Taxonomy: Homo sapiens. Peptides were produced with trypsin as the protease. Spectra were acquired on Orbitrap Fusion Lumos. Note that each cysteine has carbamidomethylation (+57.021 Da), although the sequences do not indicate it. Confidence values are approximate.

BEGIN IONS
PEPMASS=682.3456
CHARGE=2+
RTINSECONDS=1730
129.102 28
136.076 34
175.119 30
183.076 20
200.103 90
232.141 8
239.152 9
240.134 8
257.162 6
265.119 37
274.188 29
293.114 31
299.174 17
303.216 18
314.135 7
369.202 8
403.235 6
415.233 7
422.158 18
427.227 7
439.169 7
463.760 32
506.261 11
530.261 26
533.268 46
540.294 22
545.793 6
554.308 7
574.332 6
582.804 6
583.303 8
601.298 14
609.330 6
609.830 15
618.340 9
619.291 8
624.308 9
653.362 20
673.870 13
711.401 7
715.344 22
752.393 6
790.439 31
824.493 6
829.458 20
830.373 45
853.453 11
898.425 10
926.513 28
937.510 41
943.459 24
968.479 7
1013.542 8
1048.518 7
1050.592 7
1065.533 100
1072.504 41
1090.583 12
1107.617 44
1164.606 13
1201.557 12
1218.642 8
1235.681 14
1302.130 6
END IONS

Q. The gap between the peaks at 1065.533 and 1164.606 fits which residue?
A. The gap comes to 99.073. The residue that fits is valine (V), residue mass 99.068.

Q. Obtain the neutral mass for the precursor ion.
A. With 1.00728 as the proton mass, (m/z − 1.00728) × 2 = 1362.677 Da.

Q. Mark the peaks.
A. 175.119 [y1 +R], 232.141 [y2 +G], 369.202 [y3 +H], 506.261 [y4 +H], 752.393 [y6 +VF], 853.453 [y7 +T], 427.227 [y7^2], 968.479 [y8 +D], 1065.533 [y9 +P], 533.268 [y9^2], 1164.606 [y10 +V], 582.804 [y10^2], 200.103 [b2 +AQ], 299.174 [b3 +V], 1048.518 [y9-17], 183.076 [b2-17], 314.135 [internal PDT], 583.303 [y10^2 iso1]

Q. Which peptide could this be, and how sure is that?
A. AQVPDTVFHHGR
Estimated confidence: secure
Apparently also in the isolation window: KQGIFHIHEVR/2 at m/z 682.38, with 257.162 [b2], 274.188 [y2], 403.235 [y3], 540.294 [y4], 711.401 [b6], 790.439 [y6], 937.510 [y7], 1050.592 [y8], 1090.583 [b9], 1107.617 [y9]